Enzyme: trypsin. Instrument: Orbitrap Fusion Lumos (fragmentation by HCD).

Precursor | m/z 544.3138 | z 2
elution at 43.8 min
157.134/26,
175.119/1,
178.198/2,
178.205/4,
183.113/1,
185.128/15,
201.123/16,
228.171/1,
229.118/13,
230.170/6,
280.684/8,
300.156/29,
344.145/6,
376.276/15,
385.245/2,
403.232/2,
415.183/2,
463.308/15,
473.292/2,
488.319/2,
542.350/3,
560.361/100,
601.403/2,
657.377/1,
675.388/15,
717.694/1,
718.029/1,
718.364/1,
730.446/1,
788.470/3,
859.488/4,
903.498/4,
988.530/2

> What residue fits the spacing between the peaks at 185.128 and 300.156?
Delta = 115.028; match: aspartate (D) (residue mass 115.027).

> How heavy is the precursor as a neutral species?
Mass (neutral) 1086.613 Da, computed as (m/z − 1.00728) × 2.

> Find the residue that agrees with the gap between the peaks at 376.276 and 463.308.
For a gap of 87.032, the match is serine (S), with residue mass 87.032.

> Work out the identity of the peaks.
376.28 -> y1; 463.31 -> y2; 560.36 -> y3; 675.39 -> y4; 788.47 -> y5; 903.50 -> y6; 185.13 -> b2; 300.16 -> b3; 542.35 -> y3-18; 657.38 -> y4-18; 157.13 -> a2; 201.12 -> LD-28 internal; 229.12 -> LD internal; 344.15 -> DLD internal; 230.17 -> whole tag

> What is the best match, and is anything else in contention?
1. ALDLDPSK[TMT6plex] (99%)

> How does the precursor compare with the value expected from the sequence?
Calc. m/z 544.3135, error +0.6 ppm.